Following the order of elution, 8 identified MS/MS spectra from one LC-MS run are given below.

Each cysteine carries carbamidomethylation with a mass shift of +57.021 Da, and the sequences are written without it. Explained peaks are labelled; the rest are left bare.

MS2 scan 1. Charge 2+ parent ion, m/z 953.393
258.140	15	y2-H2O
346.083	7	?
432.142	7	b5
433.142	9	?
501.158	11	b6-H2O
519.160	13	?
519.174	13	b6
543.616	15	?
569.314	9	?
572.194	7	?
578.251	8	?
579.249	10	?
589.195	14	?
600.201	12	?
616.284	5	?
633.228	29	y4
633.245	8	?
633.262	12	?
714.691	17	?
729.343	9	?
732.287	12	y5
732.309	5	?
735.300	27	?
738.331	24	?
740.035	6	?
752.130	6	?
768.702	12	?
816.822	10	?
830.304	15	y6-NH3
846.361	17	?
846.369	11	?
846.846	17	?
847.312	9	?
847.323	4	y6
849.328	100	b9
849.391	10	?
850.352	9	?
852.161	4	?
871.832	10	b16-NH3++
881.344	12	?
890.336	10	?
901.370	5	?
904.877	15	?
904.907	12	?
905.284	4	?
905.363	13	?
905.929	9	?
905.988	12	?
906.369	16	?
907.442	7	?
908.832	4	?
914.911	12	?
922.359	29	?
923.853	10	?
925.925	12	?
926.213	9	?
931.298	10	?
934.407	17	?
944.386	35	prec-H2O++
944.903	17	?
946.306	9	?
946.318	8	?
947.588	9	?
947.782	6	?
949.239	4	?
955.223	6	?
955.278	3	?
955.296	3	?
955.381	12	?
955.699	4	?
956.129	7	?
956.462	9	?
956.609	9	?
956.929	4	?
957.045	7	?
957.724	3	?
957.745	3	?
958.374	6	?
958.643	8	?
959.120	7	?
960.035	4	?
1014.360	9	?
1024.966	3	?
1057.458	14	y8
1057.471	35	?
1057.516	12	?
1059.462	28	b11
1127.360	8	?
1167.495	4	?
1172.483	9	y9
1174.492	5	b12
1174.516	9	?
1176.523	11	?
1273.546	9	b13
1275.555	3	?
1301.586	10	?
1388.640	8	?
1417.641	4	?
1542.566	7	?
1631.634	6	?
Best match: GGSDDSSKDPIDVNY(+79.97)EK
Conf.: 0.90
Other contenders: none
Mods: phosphorylation on Y15; Monoisotopic mass: 1904.7677 Da; Bonds covered: 7 of 16

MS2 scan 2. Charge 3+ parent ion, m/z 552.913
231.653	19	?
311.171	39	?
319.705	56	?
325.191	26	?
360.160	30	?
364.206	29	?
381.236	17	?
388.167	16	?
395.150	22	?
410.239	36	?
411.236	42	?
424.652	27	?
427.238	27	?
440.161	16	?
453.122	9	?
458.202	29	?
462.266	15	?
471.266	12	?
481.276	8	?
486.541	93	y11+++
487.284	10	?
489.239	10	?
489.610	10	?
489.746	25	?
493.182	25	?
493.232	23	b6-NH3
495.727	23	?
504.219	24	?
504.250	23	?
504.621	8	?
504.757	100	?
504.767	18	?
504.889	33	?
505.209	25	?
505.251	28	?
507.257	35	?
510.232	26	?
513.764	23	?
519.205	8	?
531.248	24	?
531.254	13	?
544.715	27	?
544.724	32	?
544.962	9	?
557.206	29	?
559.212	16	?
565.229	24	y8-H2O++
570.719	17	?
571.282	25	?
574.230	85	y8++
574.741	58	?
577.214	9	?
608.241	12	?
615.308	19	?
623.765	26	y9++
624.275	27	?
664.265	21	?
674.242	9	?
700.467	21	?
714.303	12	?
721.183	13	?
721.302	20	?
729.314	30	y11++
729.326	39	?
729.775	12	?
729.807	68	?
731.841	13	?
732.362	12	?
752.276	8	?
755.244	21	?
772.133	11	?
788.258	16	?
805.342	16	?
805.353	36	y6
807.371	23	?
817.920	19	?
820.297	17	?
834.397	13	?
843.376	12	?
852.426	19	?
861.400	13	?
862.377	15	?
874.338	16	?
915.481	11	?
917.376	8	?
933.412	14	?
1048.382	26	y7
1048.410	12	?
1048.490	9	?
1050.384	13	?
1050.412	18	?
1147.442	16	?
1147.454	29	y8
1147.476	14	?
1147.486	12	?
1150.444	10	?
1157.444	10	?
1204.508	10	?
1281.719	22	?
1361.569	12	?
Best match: GAAPNVVY(+79.97)TY(+79.97)TGKR
Conf.: 0.90
Other contenders: none
Mods: phosphorylation on Y8 and phosphorylation on Y10; Monoisotopic mass: 1655.7110 Da; Bonds covered: 5 of 13

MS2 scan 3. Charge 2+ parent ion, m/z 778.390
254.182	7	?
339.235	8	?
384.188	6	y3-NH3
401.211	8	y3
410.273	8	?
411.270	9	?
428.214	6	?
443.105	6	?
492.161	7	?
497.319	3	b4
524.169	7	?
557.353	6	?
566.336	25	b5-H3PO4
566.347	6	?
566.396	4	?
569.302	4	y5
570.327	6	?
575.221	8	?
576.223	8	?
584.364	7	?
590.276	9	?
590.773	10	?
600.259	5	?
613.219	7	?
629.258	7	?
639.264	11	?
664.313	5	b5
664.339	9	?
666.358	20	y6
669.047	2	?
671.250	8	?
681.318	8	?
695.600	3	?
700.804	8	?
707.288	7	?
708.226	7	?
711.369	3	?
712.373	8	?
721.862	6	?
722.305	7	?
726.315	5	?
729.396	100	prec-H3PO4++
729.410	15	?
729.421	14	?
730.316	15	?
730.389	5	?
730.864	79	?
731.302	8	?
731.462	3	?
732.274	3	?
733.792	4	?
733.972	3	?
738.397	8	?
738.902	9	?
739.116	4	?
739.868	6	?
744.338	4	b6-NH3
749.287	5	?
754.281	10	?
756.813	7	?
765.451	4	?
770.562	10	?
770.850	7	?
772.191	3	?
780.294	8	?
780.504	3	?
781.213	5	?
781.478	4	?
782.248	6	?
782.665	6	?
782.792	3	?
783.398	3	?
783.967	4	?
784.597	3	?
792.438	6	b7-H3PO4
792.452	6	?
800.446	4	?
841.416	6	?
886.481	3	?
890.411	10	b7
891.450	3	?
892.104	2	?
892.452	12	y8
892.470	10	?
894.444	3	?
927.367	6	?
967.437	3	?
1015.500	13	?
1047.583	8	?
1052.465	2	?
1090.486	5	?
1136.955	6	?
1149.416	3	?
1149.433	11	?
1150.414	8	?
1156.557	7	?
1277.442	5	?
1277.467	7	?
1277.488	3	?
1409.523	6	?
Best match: LRVQS(+79.97)PEPPAPER
Conf.: 0.90
Other contenders: none
Mods: phosphorylation on S5; Monoisotopic mass: 1554.7556 Da; Bonds covered: 5 of 12

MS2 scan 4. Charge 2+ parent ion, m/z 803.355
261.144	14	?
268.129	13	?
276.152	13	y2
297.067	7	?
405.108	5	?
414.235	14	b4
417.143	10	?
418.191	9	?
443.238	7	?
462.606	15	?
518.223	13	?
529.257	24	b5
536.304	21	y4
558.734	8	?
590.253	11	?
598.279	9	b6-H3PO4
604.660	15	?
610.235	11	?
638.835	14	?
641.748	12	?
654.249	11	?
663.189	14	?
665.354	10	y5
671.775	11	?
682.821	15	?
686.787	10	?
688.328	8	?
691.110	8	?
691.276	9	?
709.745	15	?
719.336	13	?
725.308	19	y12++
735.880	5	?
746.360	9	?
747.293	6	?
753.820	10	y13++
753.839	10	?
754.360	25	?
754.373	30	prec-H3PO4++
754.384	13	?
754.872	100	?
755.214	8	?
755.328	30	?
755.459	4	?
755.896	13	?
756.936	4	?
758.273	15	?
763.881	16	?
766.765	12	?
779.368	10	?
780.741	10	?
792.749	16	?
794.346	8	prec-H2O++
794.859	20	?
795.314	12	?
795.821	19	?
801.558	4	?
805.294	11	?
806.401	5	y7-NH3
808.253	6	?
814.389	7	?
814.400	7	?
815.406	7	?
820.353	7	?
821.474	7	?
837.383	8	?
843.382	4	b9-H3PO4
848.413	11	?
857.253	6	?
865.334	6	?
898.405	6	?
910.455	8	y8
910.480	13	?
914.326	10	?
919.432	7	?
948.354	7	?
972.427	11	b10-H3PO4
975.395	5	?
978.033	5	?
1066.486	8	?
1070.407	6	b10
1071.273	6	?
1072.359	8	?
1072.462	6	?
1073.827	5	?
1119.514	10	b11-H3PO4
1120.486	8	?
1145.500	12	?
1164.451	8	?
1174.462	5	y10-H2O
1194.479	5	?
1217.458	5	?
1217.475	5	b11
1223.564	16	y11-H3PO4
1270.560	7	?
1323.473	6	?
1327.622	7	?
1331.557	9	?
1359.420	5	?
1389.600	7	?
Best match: VGKEDS(+79.97)SSAEFLEK
Conf.: 0.85
Other contenders: VGKEDSS(+79.97)SAEFLEK - 0.05; VGKEDSSS(+79.97)AEFLEK - 0.05
Mods: phosphorylation on S6; Monoisotopic mass: 1604.6971 Da; Bonds covered: 9 of 13

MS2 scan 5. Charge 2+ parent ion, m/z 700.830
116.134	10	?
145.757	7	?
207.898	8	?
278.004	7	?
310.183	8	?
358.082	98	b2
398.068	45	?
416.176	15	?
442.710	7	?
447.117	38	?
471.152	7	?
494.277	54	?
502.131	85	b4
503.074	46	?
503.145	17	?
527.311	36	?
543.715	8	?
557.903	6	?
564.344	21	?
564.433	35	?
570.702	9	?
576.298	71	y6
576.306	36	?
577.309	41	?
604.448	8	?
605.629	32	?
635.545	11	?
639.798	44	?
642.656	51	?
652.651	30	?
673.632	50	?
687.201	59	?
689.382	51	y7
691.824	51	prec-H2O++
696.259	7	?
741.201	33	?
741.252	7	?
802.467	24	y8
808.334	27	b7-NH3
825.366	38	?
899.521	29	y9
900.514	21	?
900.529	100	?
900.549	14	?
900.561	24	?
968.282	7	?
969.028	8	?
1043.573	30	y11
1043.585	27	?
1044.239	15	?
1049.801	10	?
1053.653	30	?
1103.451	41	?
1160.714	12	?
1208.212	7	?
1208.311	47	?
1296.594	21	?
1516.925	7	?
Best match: NY(+79.97)GSPLISGSTPK
Conf.: 0.90
Other contenders: none
Mods: phosphorylation on Y2; Monoisotopic mass: 1399.6385 Da; Bonds covered: 5 of 12

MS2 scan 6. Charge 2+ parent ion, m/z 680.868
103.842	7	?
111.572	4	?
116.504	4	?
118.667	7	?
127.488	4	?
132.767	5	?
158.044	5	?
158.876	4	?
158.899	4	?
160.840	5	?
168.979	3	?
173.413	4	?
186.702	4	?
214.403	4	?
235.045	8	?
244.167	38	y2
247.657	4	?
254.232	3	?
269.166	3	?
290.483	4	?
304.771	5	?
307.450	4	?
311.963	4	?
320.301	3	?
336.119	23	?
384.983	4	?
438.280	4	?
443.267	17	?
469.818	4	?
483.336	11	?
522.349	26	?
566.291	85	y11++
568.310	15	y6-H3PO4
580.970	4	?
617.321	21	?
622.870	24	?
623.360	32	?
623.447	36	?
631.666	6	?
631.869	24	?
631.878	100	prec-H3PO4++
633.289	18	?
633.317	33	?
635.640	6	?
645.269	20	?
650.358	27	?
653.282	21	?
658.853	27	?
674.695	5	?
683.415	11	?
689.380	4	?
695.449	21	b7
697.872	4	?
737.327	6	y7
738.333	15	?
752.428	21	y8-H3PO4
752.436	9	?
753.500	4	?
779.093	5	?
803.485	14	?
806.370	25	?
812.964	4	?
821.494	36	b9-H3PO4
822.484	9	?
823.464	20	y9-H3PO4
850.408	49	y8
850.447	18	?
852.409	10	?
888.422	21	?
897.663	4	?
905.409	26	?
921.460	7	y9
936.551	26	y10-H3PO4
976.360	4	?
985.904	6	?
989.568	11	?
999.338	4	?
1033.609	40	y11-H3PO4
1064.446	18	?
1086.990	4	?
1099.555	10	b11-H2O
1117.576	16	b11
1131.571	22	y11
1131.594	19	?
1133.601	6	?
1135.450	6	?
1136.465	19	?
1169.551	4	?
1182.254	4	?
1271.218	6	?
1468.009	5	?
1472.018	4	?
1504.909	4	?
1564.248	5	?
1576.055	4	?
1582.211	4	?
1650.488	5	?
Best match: KTPLALAGS(+79.97)PTPK
Conf.: 0.95
Other contenders: KTPLALAGSPT(+79.97)PK - 0.05
Mods: phosphorylation on S9; Monoisotopic mass: 1359.7163 Da; Bonds covered: 6 of 12

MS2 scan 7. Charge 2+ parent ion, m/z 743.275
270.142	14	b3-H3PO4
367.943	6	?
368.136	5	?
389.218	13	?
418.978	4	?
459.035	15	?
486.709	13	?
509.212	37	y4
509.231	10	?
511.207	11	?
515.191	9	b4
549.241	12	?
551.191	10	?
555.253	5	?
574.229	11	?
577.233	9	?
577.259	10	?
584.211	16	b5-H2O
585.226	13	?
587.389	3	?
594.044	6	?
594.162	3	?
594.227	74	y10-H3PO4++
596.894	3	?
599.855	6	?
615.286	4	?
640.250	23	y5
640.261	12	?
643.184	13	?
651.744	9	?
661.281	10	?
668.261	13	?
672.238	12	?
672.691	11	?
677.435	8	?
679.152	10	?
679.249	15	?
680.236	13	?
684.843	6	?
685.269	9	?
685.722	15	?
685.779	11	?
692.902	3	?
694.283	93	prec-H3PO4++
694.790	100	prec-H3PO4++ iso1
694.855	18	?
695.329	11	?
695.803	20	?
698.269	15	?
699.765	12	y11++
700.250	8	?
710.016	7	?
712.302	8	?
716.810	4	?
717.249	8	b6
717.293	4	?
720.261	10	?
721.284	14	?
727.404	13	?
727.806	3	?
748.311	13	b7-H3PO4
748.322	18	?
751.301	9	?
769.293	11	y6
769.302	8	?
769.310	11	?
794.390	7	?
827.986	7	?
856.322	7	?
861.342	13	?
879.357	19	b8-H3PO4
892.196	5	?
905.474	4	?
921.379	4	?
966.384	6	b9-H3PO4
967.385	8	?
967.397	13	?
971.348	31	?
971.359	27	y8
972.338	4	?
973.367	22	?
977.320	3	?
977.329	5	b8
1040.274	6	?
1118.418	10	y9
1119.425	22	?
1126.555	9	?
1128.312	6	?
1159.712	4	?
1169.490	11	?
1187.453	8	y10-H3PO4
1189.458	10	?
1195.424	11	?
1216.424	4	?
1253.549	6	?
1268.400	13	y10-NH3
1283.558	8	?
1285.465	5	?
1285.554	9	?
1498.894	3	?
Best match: SLS(+79.97)FSDEMSSCR
Conf.: 0.85
Other contenders: S(+79.97)LSFSDEMSSCR - 0.10
Mods: phosphorylation on S3; Monoisotopic mass: 1484.5313 Da; Bonds covered: 6 of 11

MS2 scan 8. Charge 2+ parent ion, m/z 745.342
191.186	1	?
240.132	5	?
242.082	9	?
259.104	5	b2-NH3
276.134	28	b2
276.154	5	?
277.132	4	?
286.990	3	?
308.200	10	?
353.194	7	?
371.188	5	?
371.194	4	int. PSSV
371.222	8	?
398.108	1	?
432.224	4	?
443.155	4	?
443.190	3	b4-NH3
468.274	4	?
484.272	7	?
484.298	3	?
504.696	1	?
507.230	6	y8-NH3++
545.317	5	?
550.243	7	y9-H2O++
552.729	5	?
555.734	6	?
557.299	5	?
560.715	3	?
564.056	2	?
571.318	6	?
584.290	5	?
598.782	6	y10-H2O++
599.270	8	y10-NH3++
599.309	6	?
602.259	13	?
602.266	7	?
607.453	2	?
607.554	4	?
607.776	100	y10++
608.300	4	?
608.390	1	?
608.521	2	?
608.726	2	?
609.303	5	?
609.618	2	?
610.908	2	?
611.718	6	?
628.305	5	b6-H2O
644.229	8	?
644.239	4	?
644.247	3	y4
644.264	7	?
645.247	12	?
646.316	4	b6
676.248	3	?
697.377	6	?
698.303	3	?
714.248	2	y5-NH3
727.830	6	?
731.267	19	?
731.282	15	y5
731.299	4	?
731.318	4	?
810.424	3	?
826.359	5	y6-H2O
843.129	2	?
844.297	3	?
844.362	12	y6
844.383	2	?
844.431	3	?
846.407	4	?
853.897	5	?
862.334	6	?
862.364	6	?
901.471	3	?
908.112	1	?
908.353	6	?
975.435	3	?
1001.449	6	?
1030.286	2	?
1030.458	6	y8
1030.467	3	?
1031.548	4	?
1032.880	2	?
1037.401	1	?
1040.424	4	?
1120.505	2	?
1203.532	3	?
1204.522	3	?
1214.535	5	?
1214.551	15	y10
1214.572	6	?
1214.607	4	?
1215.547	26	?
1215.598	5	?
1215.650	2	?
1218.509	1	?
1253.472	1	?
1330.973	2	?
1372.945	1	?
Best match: FQPSSVLSPY(+79.97)ER
Conf.: 0.90
Other contenders: none
Mods: phosphorylation on Y10; Monoisotopic mass: 1488.6650 Da; Bonds covered: 5 of 11

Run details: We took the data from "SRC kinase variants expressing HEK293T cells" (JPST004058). Sample source (organism): Homo sapiens. Sample details: strain: HEK293T; material: cell lysate; extract: TiO2 phosphopeptide enrichment. Digestion was done with trypsin.